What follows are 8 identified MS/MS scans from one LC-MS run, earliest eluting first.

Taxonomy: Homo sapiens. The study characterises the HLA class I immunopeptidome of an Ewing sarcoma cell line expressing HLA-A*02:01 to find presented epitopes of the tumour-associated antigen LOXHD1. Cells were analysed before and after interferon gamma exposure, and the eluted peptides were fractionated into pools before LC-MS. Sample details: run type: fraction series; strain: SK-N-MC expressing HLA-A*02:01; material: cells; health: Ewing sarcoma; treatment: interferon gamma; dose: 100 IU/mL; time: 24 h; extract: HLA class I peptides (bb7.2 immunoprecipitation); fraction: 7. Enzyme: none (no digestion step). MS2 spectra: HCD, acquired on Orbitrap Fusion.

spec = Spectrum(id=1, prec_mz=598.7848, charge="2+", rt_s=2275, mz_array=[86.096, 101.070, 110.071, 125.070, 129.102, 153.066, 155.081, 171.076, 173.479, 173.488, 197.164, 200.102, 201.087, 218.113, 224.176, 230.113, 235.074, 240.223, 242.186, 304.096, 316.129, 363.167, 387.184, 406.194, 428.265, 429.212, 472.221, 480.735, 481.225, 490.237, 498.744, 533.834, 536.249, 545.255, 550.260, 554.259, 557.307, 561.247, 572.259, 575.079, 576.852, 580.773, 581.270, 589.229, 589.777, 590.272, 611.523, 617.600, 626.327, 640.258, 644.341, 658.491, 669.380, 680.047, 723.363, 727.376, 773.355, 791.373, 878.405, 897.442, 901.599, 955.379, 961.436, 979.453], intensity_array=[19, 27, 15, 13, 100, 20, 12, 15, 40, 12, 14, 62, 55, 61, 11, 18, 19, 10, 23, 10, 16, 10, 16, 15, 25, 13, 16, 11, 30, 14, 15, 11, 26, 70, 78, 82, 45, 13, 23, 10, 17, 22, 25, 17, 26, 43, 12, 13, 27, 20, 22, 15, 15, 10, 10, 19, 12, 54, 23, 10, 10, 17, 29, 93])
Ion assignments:
m/z 86.096: L/I immonium
m/z 101.070: Q immonium
m/z 200.102: y2-H2O
m/z 201.087: y2-NH3
m/z 218.113: y2
m/z 224.176: b2-H2O
m/z 230.113: internal TQ
m/z 235.074: internal SM[+15.9949]
m/z 242.186: b2
m/z 316.129: internal WE
m/z 387.184: b6-H2O(2+)
m/z 406.194: y4
m/z 428.265: b3
m/z 429.212: internal LWE
m/z 481.225: b8-H2O(2+)
m/z 545.255: b9-H2O(2+)
m/z 554.259: b9(2+)
m/z 557.307: b4
m/z 589.777: p-H2O(2+)
m/z 590.272: p-NH3(2+)
m/z 626.327: b5-H2O
m/z 640.258: y6
m/z 644.341: b5
m/z 727.376: b6-CH4SO
m/z 773.355: b6-H2O
m/z 791.373: b6
m/z 878.405: b7
m/z 955.379: y8
m/z 961.436: b8-H2O
m/z 979.453: b8
Plausible peptides:
1. KLWESM[+15.9949]STQA	99%

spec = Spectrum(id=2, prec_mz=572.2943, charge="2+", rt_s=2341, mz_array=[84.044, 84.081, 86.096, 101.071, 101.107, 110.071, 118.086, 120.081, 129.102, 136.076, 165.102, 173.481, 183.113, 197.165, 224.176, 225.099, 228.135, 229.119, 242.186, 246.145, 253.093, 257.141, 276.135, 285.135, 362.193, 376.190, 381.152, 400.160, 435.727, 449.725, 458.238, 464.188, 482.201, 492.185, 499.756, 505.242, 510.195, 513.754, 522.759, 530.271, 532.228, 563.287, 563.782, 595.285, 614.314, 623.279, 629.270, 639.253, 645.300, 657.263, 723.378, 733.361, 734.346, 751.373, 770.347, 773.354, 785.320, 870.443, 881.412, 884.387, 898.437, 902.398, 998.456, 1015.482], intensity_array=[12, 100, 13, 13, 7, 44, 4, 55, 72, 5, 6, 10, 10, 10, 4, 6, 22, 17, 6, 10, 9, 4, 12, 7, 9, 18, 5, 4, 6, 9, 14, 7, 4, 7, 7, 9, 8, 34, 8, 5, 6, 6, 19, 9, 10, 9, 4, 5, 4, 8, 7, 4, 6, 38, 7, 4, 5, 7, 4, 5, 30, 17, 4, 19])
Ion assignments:
m/z 84.044: E-H2O immonium
m/z 84.081: K-NH3 immonium
m/z 86.096: L/I immonium
m/z 101.071: Q immonium
m/z 101.107: a1
m/z 110.071: H immonium
m/z 118.086: y1
m/z 120.081: F immonium
m/z 224.176: b2-H2O
m/z 225.099: internal DH-CO
m/z 228.135: y2-H2O
m/z 229.119: y2-NH3
m/z 242.186: b2
m/z 246.145: y2
m/z 253.093: internal DH
m/z 257.141: internal HF-CO
m/z 276.135: internal FQ
m/z 285.135: internal HF
m/z 376.190: b6(2+)
m/z 381.152: internal QDH
m/z 400.160: internal DHF
m/z 449.725: b7(2+)
m/z 505.242: b8-NH3(2+)
m/z 510.195: internal EQDH
m/z 513.754: b8(2+)
m/z 530.271: y4
m/z 563.287: p-H2O(2+)
m/z 563.782: p-NH3(2+)
m/z 614.314: b5
m/z 645.300: y5
m/z 723.378: a6
m/z 733.361: b6-H2O
m/z 734.346: b6-NH3
m/z 751.373: b6
m/z 773.354: y6
m/z 870.443: a7
m/z 881.412: b7-NH3
m/z 884.387: y7-H2O
m/z 898.437: b7
m/z 902.398: y7
m/z 998.456: y8-NH3
m/z 1015.482: y8
Plausible peptides:
1. KLEQDHFQV	99%

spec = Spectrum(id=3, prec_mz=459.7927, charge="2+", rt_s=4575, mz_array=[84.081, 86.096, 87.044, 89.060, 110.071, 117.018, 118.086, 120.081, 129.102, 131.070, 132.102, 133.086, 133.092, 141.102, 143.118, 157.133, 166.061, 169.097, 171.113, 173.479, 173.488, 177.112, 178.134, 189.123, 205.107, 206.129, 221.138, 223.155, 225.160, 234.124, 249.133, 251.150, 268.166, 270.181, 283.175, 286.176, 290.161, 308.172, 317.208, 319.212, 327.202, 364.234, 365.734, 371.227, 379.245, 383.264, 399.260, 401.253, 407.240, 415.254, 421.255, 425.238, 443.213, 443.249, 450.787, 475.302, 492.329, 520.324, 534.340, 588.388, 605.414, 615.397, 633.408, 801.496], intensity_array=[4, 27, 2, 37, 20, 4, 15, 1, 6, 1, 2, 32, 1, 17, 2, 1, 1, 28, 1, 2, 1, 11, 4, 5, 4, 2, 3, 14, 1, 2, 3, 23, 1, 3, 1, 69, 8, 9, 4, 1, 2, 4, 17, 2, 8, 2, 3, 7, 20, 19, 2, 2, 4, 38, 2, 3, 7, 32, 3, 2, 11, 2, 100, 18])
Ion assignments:
m/z 86.096: L/I immonium
m/z 110.071: H immonium
m/z 118.086: y1
m/z 141.102: internal PA-CO
m/z 169.097: internal PA
m/z 171.113: y2-H2O
m/z 189.123: y2
m/z 223.155: a2
m/z 251.150: b2
m/z 268.166: y3-H2O
m/z 270.181: internal LGV
m/z 286.176: y3
m/z 290.161: b3-H2O
m/z 308.172: b3
m/z 317.208: b6(2+)
m/z 365.734: b7(2+)
m/z 379.245: a4
m/z 383.264: internal LGVI
m/z 399.260: y4
m/z 401.253: b8(2+)
m/z 407.240: b4
m/z 450.787: p-H2O(2+)
m/z 492.329: a5
m/z 520.324: b5
m/z 605.414: a6
m/z 615.397: b6-H2O
m/z 633.408: b6
m/z 801.496: b8
Plausible peptides:
1. HLGVILPAV	99%

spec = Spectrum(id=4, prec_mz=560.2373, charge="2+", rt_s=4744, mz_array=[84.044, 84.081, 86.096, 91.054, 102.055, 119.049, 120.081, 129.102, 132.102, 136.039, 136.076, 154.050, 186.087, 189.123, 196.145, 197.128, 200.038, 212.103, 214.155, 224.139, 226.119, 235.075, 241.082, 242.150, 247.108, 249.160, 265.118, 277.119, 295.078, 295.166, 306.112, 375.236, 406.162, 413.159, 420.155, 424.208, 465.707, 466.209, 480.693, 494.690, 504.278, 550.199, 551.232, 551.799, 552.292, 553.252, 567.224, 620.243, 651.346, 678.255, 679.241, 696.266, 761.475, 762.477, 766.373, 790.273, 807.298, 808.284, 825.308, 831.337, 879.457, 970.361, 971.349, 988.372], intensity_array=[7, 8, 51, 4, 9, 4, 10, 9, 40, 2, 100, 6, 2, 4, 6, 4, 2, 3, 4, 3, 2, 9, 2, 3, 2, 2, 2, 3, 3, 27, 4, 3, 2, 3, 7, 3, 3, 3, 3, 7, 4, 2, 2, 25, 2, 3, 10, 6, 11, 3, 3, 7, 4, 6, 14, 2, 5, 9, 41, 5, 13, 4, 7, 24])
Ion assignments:
m/z 84.044: E-H2O immonium
m/z 86.096: L/I immonium
m/z 102.055: E immonium
m/z 120.081: F immonium
m/z 132.102: y1
m/z 136.076: Y immonium
m/z 186.087: internal AN
m/z 235.075: b2
m/z 277.119: internal FE
m/z 295.166: y2
m/z 306.112: b3
m/z 406.162: internal FEE
m/z 420.155: b4
m/z 424.208: y3
m/z 550.199: b5-NH3
m/z 551.232: p-H2O(2+)
m/z 553.252: y4
m/z 567.224: b5
m/z 678.255: b6-H2O
m/z 679.241: b6-NH3
m/z 696.266: b6
m/z 807.298: b7-H2O
m/z 808.284: b7-NH3
m/z 825.308: b7
m/z 970.361: b8-H2O
m/z 971.349: b8-NH3
m/z 988.372: b8
Plausible peptides:
1. SM[+15.9949]ANFEEYI	99%
Another precursor seems to contribute: QLLDFERSL [z=2] - b2 242.150, y3 375.236, y4 504.278, y5 651.346, y6 766.373, y7 879.457

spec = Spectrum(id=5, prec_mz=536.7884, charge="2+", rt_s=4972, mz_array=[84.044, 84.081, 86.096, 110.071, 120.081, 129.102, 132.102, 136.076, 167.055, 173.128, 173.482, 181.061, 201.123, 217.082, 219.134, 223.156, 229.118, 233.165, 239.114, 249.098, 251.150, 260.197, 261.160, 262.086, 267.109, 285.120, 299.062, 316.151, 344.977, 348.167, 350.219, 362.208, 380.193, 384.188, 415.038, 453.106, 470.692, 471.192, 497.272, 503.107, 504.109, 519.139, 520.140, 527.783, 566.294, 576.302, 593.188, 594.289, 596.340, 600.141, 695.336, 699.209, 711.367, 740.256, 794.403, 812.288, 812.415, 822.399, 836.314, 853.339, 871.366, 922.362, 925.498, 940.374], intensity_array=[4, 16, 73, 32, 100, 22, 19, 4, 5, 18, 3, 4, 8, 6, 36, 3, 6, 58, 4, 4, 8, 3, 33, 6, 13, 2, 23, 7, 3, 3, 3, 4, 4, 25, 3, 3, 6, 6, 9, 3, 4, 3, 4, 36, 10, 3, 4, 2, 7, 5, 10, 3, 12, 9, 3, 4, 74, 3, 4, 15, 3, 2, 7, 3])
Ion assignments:
m/z 84.044: E-H2O immonium
m/z 86.096: L/I immonium
m/z 110.071: H immonium
m/z 120.081: F immonium
m/z 217.082: internal TD
m/z 223.156: internal LH-CO
m/z 229.118: y2-H2O
m/z 233.165: a2
m/z 239.114: internal HE-CO
m/z 249.098: internal HE-H2O
m/z 251.150: internal LH
m/z 261.160: b2
m/z 267.109: internal HE
m/z 316.151: internal TDV
m/z 350.219: internal VLH
m/z 362.208: b3
m/z 380.193: internal LHE
m/z 384.188: y3
m/z 497.272: y4
m/z 527.783: p-H2O(2+)
m/z 576.302: b5
m/z 596.340: y5
m/z 711.367: y6
m/z 794.403: y7-H2O
m/z 812.415: y7
m/z 925.498: y8
Plausible peptides:
1. FLTDVLHEV	99%
Another precursor seems to contribute: NM[+15.9949]SDEFISL [z=2] - y1 132.102, y2 219.134, b2 262.086, b5 593.188, b6 740.256, b7 853.339, b8 940.374

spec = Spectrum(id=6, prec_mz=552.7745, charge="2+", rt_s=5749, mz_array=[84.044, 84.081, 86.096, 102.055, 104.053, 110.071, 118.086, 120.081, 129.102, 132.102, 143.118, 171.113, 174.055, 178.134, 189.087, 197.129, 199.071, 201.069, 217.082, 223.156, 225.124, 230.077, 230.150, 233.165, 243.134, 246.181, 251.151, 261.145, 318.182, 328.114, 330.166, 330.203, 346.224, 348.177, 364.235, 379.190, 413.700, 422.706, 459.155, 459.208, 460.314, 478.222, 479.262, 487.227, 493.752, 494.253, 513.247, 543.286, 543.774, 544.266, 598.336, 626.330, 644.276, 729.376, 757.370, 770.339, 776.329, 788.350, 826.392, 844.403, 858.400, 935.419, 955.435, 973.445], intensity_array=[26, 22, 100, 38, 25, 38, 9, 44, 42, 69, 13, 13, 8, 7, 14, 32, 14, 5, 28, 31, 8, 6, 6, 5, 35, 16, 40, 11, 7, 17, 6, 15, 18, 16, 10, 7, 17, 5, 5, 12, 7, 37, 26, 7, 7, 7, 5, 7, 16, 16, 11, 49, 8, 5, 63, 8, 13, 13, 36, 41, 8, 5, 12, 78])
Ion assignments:
m/z 84.044: E-H2O immonium
m/z 86.096: L/I immonium
m/z 102.055: E immonium
m/z 104.053: M immonium
m/z 110.071: H immonium
m/z 120.081: F immonium
m/z 132.102: y1
m/z 189.087: internal SE-CO
m/z 199.071: internal SE-H2O
m/z 217.082: internal SE
m/z 223.156: a2
m/z 243.134: y2-H2O
m/z 251.151: b2
m/z 261.145: y2
m/z 330.166: y3-H2O
m/z 346.224: b3-H2O
m/z 348.177: y3
m/z 364.235: b3
m/z 379.190: b6(2+)
m/z 413.700: b7-H2O(2+)
m/z 422.706: b7(2+)
m/z 478.222: b8-H2O(2+)
m/z 479.262: b4
m/z 487.227: b8(2+)
m/z 543.774: p-H2O(2+)
m/z 544.266: p-NH3(2+)
m/z 598.336: a5
m/z 626.330: b5
m/z 729.376: a6
m/z 757.370: b6
m/z 826.392: b7-H2O
m/z 844.403: b7
m/z 955.435: b8-H2O
m/z 973.445: b8
Plausible peptides:
1. HLIDFMSEI	99%

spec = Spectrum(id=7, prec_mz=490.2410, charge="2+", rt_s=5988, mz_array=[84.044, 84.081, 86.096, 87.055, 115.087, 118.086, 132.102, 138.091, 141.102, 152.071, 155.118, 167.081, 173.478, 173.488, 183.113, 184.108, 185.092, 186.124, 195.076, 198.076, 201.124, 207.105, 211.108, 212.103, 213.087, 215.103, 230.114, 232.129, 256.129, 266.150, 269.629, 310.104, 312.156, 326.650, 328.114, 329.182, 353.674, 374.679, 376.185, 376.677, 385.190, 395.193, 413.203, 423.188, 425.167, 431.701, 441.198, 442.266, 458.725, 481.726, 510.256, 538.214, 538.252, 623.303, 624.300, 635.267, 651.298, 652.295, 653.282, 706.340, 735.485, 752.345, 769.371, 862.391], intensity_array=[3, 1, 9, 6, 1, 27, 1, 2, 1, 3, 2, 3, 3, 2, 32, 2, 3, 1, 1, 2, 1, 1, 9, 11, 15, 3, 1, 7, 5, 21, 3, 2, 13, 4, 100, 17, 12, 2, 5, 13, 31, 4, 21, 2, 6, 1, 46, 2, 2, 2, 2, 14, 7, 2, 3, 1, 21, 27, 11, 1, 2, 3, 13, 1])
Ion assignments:
m/z 84.044: a1
m/z 86.096: L/I immonium
m/z 87.055: N immonium
m/z 118.086: y1
m/z 183.113: a2
m/z 211.108: b2
m/z 215.103: y2-NH3
m/z 232.129: y2
m/z 312.156: y3-NH3
m/z 328.114: internal PDD
m/z 329.182: y3
m/z 395.193: a4
m/z 423.188: b4
m/z 441.198: internal PDDL
m/z 442.266: y4
m/z 481.726: p-NH3(2+)
m/z 538.214: b5
m/z 538.252: internal PDDLP
m/z 623.303: a6
m/z 651.298: b6
m/z 652.295: internal PDDLPN
m/z 752.345: y7-NH3
m/z 769.371: y7
m/z 862.391: b8
Plausible peptides:
1. [-17.0265]-QVPDDLPNV	99%

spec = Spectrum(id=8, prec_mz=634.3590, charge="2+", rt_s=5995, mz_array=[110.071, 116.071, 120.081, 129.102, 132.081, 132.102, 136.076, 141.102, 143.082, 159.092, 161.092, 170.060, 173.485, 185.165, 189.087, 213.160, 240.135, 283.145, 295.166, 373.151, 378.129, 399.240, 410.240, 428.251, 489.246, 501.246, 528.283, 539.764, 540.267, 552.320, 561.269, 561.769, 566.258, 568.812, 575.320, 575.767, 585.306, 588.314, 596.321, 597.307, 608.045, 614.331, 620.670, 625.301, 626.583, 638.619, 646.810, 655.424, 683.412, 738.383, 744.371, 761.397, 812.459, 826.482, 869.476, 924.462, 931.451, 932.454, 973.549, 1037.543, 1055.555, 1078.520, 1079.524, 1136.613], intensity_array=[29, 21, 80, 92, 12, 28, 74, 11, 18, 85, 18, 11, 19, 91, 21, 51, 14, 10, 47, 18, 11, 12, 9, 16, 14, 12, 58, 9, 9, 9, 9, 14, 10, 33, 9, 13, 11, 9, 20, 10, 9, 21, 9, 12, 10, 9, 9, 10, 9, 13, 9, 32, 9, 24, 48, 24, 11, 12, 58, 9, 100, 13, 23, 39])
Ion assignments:
m/z 120.081: F immonium
m/z 132.102: y1
m/z 136.076: Y immonium
m/z 159.092: W immonium
m/z 185.165: a2
m/z 213.160: b2
m/z 295.166: y2
m/z 373.151: internal WGE
m/z 399.240: b3
m/z 428.251: internal GEKI
m/z 501.246: internal WGEK
m/z 528.283: y8(2+)
m/z 552.320: internal KIFY
m/z 568.812: b9(2+)
m/z 585.306: b5
m/z 683.412: y5
m/z 812.459: y6
m/z 826.482: b7
m/z 869.476: y7
m/z 973.549: b8
m/z 1037.543: y8-H2O
m/z 1055.555: y8
m/z 1136.613: b9
Plausible peptides:
1. VLWGEKIFYL	99%